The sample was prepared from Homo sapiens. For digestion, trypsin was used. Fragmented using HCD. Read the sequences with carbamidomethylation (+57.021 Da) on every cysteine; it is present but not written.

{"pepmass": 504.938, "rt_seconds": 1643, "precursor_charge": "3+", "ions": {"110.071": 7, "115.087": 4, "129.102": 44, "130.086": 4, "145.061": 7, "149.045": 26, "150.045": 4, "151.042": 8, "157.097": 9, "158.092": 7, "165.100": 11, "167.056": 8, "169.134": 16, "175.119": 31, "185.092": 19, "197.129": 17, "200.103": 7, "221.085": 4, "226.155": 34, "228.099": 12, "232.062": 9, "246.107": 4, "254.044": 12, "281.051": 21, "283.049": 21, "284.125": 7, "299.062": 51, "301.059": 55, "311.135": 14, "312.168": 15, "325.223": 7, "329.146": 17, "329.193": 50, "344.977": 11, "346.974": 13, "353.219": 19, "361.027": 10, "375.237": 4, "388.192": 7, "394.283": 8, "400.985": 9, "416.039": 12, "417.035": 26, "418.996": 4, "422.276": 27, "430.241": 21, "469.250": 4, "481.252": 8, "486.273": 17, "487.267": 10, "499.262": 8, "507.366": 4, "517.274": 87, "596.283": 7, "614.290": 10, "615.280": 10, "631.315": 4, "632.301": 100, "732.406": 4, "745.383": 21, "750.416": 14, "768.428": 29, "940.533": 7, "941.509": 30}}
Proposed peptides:
1. SGTTPKPVIN(deam)STPGR	almost certain
PTMs: deamidation on N10; Explained intensity: 53%; Bonds covered: 9 of 14; Protein: Cell division cycle 5-like protein (CDC5L, Q99459); Order not shown by the fragments: S1-G2, T4-K6, P7-V8, P13-G14
Annotation:
y1 175.12
y3 329.19
y3(2+) 165.10
y4 430.24
y5 517.27
y6 632.30
y7 745.38
y9 941.51
b2 145.06
b3 246.11
b8 768.43
y1-NH3 158.09
y3-NH3 312.17
y6-H2O 614.29
y6-NH3 615.28
b3-H2O 228.10
b4-H2O 329.15
b8-H2O 750.42
parent-NH3(3+) 499.26
internal-PV-CO 169.13
internal-PV 197.13
internal-PK 226.16
internal-KPV 325.22
internal-PKPV 422.28